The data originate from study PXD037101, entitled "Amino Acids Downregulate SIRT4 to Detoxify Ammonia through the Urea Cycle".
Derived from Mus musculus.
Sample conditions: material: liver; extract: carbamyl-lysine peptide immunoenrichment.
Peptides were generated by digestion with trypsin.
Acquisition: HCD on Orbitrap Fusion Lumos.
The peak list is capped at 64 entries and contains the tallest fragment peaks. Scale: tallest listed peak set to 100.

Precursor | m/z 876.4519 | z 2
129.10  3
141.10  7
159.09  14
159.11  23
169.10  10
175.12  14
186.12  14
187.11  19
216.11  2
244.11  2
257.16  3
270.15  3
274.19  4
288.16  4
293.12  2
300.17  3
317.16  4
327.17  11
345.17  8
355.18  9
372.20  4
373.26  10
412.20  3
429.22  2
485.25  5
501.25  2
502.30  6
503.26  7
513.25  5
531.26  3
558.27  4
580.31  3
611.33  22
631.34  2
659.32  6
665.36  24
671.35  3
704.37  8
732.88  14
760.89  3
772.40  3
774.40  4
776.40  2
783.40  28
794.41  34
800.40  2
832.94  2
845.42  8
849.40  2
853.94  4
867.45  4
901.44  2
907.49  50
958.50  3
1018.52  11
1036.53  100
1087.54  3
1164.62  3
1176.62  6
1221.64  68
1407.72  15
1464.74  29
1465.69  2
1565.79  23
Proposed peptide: SVTGWK[Carbamidomethyl]EIEYEVVR (highly likely)
Monoisotopic mass: 1750.8890 Da | Precursor mass error: +0.1 ppm | Intensity explained: 85% | Bond coverage: 13 of 13 | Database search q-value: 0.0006 | From protein: Carbamoyl-phosphate synthase [ammonia], mitochondrial (Cps1, Q8C196) | Measured neutral mass: 1750.889 Da | Order taken from the database: none
Ion assignments: 159.09 = Imm-W, 159.11 = a2+, 169.10 = b2-H2O+, 175.12 = y1+, 187.11 = b2+, 216.11 = int GW-CO, 244.11 = int GW, 257.16 = y2-NH3+, 270.15 = b3-H2O+, 274.19 = y2+, 288.16 = b3+, 293.12 = int EY, 327.17 = b4-H2O+, 373.26 = y3+, 501.25 = int WK[Carbamidomethyl]E, 502.30 = y4+, 503.26 = a5+, 513.25 = b5-H2O+, 531.26 = b5+, 558.27 = int GWK[Carbamidomethyl]E, 611.33 = y9++, 665.36 = y5+, 704.37 = y10++, 732.88 = y11++, 774.40 = y12-H2O++, 776.40 = y6-H2O+, 783.40 = y12++, 794.41 = y6+, 832.94 = y13++, 845.42 = b7+, 867.45 = prec-H2O++, 907.49 = y7+, 958.50 = b8+, 1018.52 = y8-H2O+, 1036.53 = y8+, 1087.54 = b9+, 1221.64 = y9+, 1407.72 = y10+, 1464.74 = y11+, 1565.79 = y12+